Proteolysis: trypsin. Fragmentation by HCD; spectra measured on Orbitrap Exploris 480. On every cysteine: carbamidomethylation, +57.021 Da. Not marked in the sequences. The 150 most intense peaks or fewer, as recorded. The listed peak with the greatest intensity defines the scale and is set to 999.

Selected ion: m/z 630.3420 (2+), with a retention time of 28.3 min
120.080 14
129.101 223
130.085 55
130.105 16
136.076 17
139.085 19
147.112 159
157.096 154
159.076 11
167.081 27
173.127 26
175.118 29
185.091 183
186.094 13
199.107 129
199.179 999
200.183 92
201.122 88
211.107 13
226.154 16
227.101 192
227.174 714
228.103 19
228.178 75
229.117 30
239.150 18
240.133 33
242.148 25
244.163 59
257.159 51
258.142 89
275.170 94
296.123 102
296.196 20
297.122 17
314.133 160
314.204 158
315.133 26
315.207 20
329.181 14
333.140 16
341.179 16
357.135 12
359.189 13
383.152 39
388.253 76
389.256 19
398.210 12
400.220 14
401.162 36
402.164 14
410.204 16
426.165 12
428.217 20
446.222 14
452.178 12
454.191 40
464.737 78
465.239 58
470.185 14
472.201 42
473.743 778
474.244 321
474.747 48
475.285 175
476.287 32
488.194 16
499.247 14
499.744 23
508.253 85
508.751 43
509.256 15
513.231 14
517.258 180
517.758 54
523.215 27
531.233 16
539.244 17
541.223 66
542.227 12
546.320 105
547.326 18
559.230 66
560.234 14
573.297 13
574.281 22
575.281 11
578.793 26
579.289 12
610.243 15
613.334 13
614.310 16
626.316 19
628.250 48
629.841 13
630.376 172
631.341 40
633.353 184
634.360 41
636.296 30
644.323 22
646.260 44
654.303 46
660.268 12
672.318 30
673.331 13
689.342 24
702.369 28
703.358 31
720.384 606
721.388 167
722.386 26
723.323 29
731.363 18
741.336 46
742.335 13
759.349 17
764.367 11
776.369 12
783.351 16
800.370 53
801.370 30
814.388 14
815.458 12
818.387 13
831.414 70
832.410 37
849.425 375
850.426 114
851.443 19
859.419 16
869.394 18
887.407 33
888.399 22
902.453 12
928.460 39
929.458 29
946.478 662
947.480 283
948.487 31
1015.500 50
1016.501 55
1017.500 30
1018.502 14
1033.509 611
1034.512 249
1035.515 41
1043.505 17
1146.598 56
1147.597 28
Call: LLSPESSASLQK
Estimated confidence: confident
Modified residues: none | Molecular formula: C54H94N14O20 | Cleavages seen: 11 of 11 | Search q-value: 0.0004 | Precursor neutral mass: 1258.669 Da | Termini: one end was not made by the enzyme | Order not shown by the fragments: none
Annotation: 147.112 y1; 275.170 y2; 388.253 y3; 475.285 y4; 546.320 y5; 633.353 y6; 720.384 y7; 849.425 y8; 946.478 y9; 473.743 y9^2; 1033.509 y10; 517.258 y10^2; 1146.598 y11; 227.174 b2; 314.204 b3; 129.101 y1-H2O; 130.085 y1-NH3; 257.159 y2-H2O; 258.142 y2-NH3; 702.369 y7-H2O; 703.358 y7-NH3; 831.414 y8-H2O; 928.460 y9-H2O; 464.737 y9-H2O^2; 1015.500 y10-H2O; 508.253 y10-H2O^2; 296.196 b3-H2O; 199.179 a2; 157.096 int. SP-CO; 159.076 int. SA; 167.081 int. SP-H2O; 173.127 int. LS-CO; 185.091 int. SP; 199.107 int. PE-CO; 201.122 int. LS; 227.101 int. PE; 242.148 int. LQ; 296.123 int. SPE-H2O; 314.133 int. SPE; 329.181 int. SLQ; 333.140 int. SSAS; 359.189 int. SASL; 401.162 int. SPES; 472.201 int. PESSA; 559.230 int. PESSAS; 130.105 y1-H2O iso1; 186.094 int. SP iso1; 200.183 a2 iso1; 228.103 int. PE iso1; 228.178 b2 iso1; 315.133 int. SPE iso1; 315.207 b3 iso1; 389.256 y3 iso1; 402.164 int. SPES iso1; 465.239 y9-H2O^2 iso1; 474.244 y9^2 iso1; 474.747 y9^2 iso2; 476.287 y4 iso1; 508.751 y10-H2O^2 iso1; 509.256 y10-H2O^2 iso2; 517.758 y10^2 iso1; 547.326 y5 iso1; 560.234 int. PESSAS iso1; 634.360 y6 iso1; 721.388 y7 iso1; 722.386 y7 iso2; 850.426 y8 iso1; 929.458 y9-H2O iso1; 947.480 y9 iso1; 948.487 y9 iso2; 1016.501 y10-H2O iso1; 1017.500 y10-H2O iso2; 1018.502 y10-H2O iso3; 1034.512 y10 iso1; 1035.515 y10 iso2; 1147.597 y11 iso1